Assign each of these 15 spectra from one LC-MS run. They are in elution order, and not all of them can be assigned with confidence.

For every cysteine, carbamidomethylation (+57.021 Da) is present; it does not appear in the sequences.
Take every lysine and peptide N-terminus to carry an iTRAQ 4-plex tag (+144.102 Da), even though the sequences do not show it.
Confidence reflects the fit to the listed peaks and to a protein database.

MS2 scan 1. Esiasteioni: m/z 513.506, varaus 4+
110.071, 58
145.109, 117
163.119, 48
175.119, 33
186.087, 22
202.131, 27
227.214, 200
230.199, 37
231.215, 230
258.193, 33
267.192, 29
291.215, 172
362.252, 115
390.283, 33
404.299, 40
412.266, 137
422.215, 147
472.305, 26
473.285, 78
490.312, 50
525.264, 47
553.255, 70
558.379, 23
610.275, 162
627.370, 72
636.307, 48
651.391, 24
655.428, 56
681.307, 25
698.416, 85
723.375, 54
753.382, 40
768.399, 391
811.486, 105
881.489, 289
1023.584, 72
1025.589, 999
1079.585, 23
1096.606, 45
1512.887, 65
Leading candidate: GYGMGASGEGQNVAHQAK via the M+1 peak (prob. 0.99)
Modifications: only the fixed ones; Intensity explained: 30%; Order not shown by the fragments: Y2-G3, S7-E9, G10-V13
Fragment annotation:
291.215  y_1
362.252  y_2
490.312  y_3
627.370  y_4
698.416  y_5
1096.606  y_9
202.131  b_1
422.215  b_3
553.255  b_4
610.275  b_5
681.307  b_6
473.285  y_3-17
1079.585  y_9-17
525.264  a_4
110.071  H immonium
145.109  whole tag

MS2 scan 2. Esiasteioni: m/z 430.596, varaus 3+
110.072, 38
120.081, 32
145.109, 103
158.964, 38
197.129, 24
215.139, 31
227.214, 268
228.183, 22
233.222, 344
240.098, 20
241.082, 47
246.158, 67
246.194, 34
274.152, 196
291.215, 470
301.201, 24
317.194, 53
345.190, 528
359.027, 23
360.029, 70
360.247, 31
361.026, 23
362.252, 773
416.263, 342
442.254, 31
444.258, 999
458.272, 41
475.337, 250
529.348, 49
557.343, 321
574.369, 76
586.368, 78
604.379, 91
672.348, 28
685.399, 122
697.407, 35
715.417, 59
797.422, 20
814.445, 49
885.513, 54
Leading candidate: EAVLQELAK via the M+1 peak (prob. 0.99)
Modifications: only the fixed ones; Intensity explained: 77%; Order not shown by the fragments: none
Fragment annotation:
291.215  y_1
362.252  y_2
475.337  y_3
604.379  y_4
274.152  b_1
345.190  b_2
444.258  b_3
557.343  b_4
685.399  b_5
814.445  b_6
586.368  y_4-18
715.417  y_5-17
797.422  b_6-17
246.158  a_1
317.194  a_2
416.263  a_3
529.348  a_4
145.109  whole tag

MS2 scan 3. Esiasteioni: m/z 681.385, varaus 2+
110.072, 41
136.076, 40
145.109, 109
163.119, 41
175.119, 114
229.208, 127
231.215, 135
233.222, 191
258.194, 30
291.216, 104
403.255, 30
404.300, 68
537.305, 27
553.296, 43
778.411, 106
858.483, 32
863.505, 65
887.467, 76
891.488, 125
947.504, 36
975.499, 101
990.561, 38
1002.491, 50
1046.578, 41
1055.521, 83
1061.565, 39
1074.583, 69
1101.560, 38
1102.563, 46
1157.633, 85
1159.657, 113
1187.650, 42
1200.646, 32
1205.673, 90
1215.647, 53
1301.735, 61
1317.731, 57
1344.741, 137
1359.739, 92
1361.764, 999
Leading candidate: GIESTALHVLR and a sodium ion in place of a proton (+21.982 Da), position not fixed by the fragments (prob. 0.35) or IHIRYM[+15.9949]VGGR (prob. 0.10)
Different peptides fit this precursor.
Fragment annotation (top candidate):
175.119  y_1
975.499  b_8
1074.583  b_9
1187.650  b_10
947.504  a_8
1046.578  a_9
1159.657  a_10
1361.764  p
110.072  H immonium
145.109  whole tag

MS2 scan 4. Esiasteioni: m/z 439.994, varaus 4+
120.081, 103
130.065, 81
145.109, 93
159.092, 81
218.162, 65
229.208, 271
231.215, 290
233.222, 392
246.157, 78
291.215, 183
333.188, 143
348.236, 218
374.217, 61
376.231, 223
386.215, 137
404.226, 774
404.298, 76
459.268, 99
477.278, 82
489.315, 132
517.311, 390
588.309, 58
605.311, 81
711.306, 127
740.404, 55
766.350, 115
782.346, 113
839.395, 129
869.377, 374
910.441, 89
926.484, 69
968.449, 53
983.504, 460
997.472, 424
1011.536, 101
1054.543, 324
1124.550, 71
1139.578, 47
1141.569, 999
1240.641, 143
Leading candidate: TSALVSAGWLQEGK, carrying a sodium ion in place of a proton (+21.982 Da) at an undetermined site (prob. 0.90)
Fragment annotation:
291.215  y_1
348.236  y_2
740.404  y_5
926.484  y_6
983.504  y_7
1054.543  y_8
1141.569  y_9
1240.641  y_10
246.157  b_1
333.188  b_2
404.226  b_3
517.311  b_4
1124.550  y_9-17
386.215  b_3-18
218.162  a_1
376.231  a_3
489.315  a_4
159.092  W immonium
145.109  whole tag

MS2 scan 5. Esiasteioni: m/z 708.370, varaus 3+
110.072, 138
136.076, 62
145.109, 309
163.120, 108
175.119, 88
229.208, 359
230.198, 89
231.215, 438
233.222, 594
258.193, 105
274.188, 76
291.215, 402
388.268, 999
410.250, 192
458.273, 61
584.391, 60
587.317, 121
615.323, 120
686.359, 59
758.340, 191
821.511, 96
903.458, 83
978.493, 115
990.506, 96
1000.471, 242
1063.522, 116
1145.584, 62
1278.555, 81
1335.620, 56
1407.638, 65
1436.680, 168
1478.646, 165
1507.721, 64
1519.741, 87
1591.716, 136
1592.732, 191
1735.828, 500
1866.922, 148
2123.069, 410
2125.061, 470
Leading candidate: IAEELYDLHGEAIDPK with a sodium ion in place of a proton (+21.982 Da); the site is not settled (prob. 0.90)
Fragment annotation:
291.215  y_1
388.268  y_2
258.193  b_1
458.273  b_3
587.317  b_4
1000.471  b_7
1436.680  b_11
1507.721  b_12
1735.828  b_14
274.188  y_1-17
1519.741  y_12-17
230.198  a_1
110.072  H immonium
136.076  Y immonium
145.109  whole tag

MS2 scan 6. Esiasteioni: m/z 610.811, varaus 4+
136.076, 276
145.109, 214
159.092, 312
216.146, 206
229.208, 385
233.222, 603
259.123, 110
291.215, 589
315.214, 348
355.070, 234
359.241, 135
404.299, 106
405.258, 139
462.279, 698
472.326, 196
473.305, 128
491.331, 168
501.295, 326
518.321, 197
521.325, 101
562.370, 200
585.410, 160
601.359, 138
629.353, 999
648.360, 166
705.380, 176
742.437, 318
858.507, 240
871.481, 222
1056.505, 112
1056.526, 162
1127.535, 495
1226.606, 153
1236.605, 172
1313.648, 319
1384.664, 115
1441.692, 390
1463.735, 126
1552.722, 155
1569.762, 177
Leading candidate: no peptide assigned

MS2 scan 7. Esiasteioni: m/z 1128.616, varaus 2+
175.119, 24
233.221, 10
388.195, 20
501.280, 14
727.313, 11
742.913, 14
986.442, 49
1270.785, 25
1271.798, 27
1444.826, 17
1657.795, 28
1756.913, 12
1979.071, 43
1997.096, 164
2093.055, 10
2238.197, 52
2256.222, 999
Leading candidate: DQIHNPDLIYPGQVLVLR, carrying a sodium ion in place of a proton (+21.982 Da) at an undetermined site (prob. 0.40)
Fragment annotation:
175.119  y_1
1270.785  y_11
1997.096  y_17
388.195  b_2
501.280  b_3
986.442  b_7
1657.795  b_13
1979.071  y_17-18
2256.222  p
1271.798  y_11 M+1

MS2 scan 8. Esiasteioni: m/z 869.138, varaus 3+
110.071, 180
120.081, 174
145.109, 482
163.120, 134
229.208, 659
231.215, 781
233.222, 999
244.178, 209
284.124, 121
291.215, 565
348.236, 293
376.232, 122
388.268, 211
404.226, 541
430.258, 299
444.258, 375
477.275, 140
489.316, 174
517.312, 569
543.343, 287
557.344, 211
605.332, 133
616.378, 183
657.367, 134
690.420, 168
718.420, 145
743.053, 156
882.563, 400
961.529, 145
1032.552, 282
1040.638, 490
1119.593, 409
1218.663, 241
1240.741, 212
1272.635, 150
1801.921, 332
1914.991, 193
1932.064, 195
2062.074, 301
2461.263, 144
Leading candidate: VWIFIN[+0.9840]ESDDTVSAPARPAVK via the M+1 peak (prob. 0.75) or VWIFINESDDTVSAPARPAVK via the M+2 peak (prob. 0.15)
A deamidated peptide is hard to tell from a heavier isotope of the unmodified one.
Fragment annotation (top candidate):
291.215  y_1
882.563  y_7
1040.638  y_9
1240.741  y_11
1801.921  y_16
1914.991  y_17
2062.074  y_18
244.178  b_1
430.258  b_2
543.343  b_3
690.420  b_4
120.081  F immonium
145.109  whole tag

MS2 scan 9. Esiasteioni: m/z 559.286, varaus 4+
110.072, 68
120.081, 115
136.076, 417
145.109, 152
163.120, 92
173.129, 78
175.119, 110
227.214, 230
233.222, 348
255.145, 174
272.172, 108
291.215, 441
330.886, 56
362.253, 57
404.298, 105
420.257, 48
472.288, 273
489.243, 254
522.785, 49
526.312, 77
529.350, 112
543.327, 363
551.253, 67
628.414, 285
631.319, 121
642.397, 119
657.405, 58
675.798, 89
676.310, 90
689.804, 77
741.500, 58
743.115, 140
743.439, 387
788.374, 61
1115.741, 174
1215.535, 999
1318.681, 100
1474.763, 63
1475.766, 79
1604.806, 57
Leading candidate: no confident match

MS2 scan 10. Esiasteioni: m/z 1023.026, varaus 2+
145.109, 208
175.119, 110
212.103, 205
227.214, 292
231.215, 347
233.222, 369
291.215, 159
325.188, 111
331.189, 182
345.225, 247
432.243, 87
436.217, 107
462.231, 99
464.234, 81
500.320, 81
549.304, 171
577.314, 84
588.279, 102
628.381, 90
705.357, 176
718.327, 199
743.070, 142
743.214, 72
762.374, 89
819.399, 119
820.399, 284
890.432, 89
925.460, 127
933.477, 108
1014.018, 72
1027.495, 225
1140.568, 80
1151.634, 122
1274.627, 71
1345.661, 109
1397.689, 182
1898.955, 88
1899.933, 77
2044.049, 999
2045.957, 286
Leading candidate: LLEQAAASGLLDGNDAWR via the M+1 peak (prob. 0.80)
Fragment annotation:
175.119  y_1
432.243  y_3
718.327  y_6
1274.627  y_12
1345.661  y_13
500.320  b_3
628.381  b_4
1014.018  p-17^2
145.109  whole tag

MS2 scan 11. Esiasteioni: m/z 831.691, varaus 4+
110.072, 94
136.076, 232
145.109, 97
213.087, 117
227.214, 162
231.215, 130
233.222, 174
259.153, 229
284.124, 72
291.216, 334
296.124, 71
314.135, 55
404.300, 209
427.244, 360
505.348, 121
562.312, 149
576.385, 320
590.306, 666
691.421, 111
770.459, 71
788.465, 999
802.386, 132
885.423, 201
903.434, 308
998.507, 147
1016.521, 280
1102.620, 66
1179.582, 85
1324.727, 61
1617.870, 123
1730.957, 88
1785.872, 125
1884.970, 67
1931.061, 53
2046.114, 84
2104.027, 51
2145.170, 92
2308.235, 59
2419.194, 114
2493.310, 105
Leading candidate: no confident match

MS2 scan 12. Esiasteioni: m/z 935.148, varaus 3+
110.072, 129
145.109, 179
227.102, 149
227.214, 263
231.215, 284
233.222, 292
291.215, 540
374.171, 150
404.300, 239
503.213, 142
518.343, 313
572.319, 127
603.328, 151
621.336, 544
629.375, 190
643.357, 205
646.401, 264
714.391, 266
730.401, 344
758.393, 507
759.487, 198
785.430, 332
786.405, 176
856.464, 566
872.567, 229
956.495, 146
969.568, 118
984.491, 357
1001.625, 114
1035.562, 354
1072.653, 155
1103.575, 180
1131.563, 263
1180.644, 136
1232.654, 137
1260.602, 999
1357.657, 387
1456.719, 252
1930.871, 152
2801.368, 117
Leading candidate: FLSEHPEFEPVNCAELLQNLK via the M+1 peak (prob. 0.95)
Modifications: only the fixed ones; Intensity explained: 69%; Order not shown by the fragments: F1-E4, P6-E7, N12-C13
Fragment annotation:
291.215  y_1
404.300  y_2
518.343  y_3
646.401  y_4
759.487  y_5
872.567  y_6
1001.625  y_7
1072.653  y_8
621.336  b_4
758.393  b_5
984.491  b_7
1131.563  b_8
1260.602  b_9
1357.657  b_10
1456.719  b_11
1930.871  b_15
629.375  y_4-17
714.391  y_11-18^2
603.328  b_4-18
730.401  a_5
956.495  a_7
227.102  internal PE
374.171  internal PEF
503.213  internal PEFE
110.072  H immonium
145.109  whole tag

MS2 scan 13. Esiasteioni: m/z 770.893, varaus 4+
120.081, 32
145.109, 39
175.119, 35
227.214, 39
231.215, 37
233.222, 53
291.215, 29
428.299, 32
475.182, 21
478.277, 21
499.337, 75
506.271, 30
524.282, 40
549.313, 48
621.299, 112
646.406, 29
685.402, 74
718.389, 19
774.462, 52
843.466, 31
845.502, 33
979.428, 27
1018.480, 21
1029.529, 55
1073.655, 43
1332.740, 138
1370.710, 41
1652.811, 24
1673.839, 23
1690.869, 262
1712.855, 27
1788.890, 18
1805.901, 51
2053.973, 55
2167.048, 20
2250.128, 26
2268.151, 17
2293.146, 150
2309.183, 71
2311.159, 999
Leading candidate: LGIAFQAASPDFDETPMLGESAPQTALR via the M+3 peak (prob. 0.90)
Modifications: only the fixed ones; Intensity explained: 18%; Order not shown by the fragments: L1-I3, A8-T15, P16-L18, G19-E20, S21-A22, P23-L27
Fragment annotation:
175.119  y_1
685.402  y_6
843.466  y_8
1029.529  y_10
1370.710  y_13
428.299  b_3
499.337  b_4
646.406  b_5
774.462  b_6
845.502  b_7
120.081  F immonium
145.109  whole tag

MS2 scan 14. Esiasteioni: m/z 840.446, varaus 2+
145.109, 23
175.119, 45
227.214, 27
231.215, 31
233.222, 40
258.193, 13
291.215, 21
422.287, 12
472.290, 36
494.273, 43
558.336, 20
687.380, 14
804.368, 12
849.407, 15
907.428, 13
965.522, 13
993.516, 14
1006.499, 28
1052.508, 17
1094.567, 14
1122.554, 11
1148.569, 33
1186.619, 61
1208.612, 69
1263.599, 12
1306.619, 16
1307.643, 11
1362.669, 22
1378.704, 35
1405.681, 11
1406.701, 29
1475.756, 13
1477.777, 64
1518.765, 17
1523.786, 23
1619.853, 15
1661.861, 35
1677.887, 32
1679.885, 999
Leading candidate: IVDWLAEEAGGVVR + a sodium ion in place of a proton (+21.982 Da) (site open) (prob. 0.40)
Fragment annotation:
175.119  y_1
558.336  y_6
687.380  y_7
1186.619  y_11
258.193  b_1
494.273  b_3
993.516  b_7
1122.554  b_8
1307.643  b_11
1406.701  b_12
1306.619  y_12-17
1405.681  y_13-17
965.522  a_7
1094.567  a_8
1378.704  a_12
1679.885  p
145.109  whole tag

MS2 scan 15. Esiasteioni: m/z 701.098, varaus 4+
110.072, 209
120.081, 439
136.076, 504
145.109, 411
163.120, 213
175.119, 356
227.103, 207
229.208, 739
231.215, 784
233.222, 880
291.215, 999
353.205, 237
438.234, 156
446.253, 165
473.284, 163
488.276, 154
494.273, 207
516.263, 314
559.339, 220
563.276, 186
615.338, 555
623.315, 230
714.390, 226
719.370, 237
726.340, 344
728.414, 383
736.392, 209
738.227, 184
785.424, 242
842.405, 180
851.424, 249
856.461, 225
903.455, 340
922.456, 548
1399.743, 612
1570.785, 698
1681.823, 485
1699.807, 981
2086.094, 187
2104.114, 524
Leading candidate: AHYVLM[+15.9949]NIETTPEVVGELETAFR and a sodium ion in place of a proton (+21.982 Da), position not fixed by the fragments (prob. 0.90)
Fragment annotation:
175.119  y_1
494.273  y_4
623.315  y_5
736.392  y_6
922.456  y_8
1570.785  y_14
1699.807  y_15
353.205  b_2
516.263  b_3
615.338  b_4
728.414  b_5
438.234  b_6^2
1681.823  b_13
719.370  y_6-17
488.276  a_3
110.072  H immonium
120.081  F immonium
136.076  Y immonium
145.109  whole tag

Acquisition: Derived from Neisseria gonorrhoeae. Sample details: material: cells; medium: GC agar; time: 20 h growth; extract: whole-cell lysate, tryptic peptides; itraq channels: reference strain ATCC 49226 (114) and three cephalosporin-resistant clinical isolates (115, 116, 117). Proteins were digested with trypsin. Run on Q Exactive.